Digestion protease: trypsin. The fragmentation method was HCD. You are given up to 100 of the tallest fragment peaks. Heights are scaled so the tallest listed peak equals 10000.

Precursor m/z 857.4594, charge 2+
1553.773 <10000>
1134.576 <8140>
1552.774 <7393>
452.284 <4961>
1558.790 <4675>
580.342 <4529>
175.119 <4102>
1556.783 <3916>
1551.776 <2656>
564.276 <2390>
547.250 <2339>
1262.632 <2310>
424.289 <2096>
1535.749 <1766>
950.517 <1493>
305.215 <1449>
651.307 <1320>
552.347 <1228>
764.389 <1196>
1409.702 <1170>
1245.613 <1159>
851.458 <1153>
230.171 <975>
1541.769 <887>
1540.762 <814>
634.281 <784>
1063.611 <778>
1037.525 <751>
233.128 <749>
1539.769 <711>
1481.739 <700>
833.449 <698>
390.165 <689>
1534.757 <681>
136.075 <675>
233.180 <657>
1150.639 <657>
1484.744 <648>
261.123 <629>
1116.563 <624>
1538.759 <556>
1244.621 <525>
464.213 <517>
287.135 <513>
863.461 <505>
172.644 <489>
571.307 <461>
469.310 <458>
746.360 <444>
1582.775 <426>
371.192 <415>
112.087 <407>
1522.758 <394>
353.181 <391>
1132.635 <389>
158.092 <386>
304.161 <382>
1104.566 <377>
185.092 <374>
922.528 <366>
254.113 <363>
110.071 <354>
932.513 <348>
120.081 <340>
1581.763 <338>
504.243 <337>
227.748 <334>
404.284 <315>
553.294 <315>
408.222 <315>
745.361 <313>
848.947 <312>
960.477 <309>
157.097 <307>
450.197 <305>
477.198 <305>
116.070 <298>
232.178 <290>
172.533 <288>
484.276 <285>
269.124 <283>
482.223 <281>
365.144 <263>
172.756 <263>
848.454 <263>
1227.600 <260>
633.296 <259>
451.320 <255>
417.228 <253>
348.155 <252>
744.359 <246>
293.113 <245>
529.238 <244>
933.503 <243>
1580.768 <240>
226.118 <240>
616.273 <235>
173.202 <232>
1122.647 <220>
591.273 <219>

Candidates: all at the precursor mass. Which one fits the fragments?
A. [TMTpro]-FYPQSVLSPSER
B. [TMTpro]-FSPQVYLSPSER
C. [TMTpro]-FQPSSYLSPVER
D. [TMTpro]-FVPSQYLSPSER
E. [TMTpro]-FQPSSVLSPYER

Option: E; peptide: [TMTpro]-FQPSSVLSPYER. Matched b and y ions stand at 4 for A, 4 for B, 9 for C, 4 for D and 15 for E.

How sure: confident, 99%
Peak identities:
- R-NH3 immonium, 112.087
- F immonium, 120.081
- Y immonium, 136.075
- int PS-CO, 157.097
- y1-NH3, 158.092
- y1, 175.119
- int PS, 185.092
- int QP, 226.118
- int PY-CO, 233.128
- int PY, 261.123
- y2-NH3, 287.135
- int YE, 293.113
- y2, 304.161
- tag ion, 305.215
- int SPY, 348.155
- int PSSV, 371.192
- int PYE, 390.165
- a1, 424.289
- y3-NH3, 450.197
- b1, 452.284
- int SPYE, 477.198
- int PSSVL, 484.276
- y4-NH3, 547.250
- a2, 552.347
- y4, 564.276
- int PSSVLS, 571.307
- b2, 580.342
- y5-H2O, 633.296
- y5-NH3, 634.281
- y5, 651.307
- y6, 764.389
- b5-H2O, 833.449
- p-H2O^2, 848.454
- p-NH3^2, 848.947
- b5, 851.458
- y7, 863.461
- a6, 922.528
- b6-H2O, 932.513
- b6-NH3, 933.503
- b6, 950.517
- y9, 1037.525
- b7, 1063.611
- y10-H2O, 1116.563
- a8, 1122.647
- b8-H2O, 1132.635
- y10, 1134.576
- b8, 1150.639
- y11-H2O, 1244.621
- y11-NH3, 1245.613
- y11, 1262.632
- b11-NH3, 1522.758